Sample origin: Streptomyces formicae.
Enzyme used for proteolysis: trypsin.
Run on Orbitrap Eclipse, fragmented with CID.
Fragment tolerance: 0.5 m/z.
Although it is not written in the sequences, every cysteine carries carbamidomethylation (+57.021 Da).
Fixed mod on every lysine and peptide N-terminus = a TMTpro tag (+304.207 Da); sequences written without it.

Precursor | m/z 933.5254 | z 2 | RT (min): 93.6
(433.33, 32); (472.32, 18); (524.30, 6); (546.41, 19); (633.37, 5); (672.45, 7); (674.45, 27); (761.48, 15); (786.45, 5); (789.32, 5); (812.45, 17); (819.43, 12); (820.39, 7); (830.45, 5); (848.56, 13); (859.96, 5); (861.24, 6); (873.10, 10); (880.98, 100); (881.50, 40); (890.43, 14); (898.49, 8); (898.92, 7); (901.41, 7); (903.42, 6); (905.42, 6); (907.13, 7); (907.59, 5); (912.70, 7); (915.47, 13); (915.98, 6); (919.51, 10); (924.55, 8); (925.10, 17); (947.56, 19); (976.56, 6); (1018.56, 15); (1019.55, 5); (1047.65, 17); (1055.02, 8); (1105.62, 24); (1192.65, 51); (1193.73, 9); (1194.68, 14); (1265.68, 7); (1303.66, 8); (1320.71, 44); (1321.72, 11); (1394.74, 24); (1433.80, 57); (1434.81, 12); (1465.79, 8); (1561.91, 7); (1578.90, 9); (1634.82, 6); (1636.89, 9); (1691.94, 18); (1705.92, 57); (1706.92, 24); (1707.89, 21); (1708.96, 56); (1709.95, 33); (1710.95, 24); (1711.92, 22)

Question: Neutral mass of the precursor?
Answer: Subtract 1.00728 from the m/z and multiply the result by 2: 1865.036 Da.

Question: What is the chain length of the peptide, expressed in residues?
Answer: The peptide has 15 residues.

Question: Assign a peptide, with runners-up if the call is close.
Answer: QLQSSAGAFAEALLR
Assignment confidence: 99%

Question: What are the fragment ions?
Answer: 472.32 is y4, 672.45 is y6, 819.43 is y7, 890.43 is y8, 947.56 is y9, 1018.56 is y10, 1105.62 is y11, 1192.65 is y12, 1320.71 is y13, 1433.80 is y14, 433.33 is b1, 546.41 is b2, 674.45 is b3, 761.48 is b4, 848.56 is b5, 919.51 is b6, 976.56 is b7, 1047.65 is b8, 1194.68 is b9, 1265.68 is b10, 1394.74 is b11, 1465.79 is b12, 1578.90 is b13, 1691.94 is b14, 1303.66 is y13-NH3, 830.45 is b5-H2O, 901.41 is b6-H2O, 1561.91 is b13-NH3, 924.55 is precursor-H2O^2+, 820.39 is y7 isotope, 1193.73 is y12 isotope, 1321.72 is y13 isotope, 1434.81 is y14 isotope

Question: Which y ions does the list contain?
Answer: y4, y6, y7, y8, y9, y10, y11, y12, y13 and y14.

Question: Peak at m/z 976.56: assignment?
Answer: m/z: 976.56 | Ion: b7 | Description: the first 7 residues (QLQSSAG), charge 1+

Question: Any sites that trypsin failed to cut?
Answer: The peptide contains none.

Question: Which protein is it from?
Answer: Uncharacterized protein (KY5_1008, A0A291Q3F3), residues 190 to 204.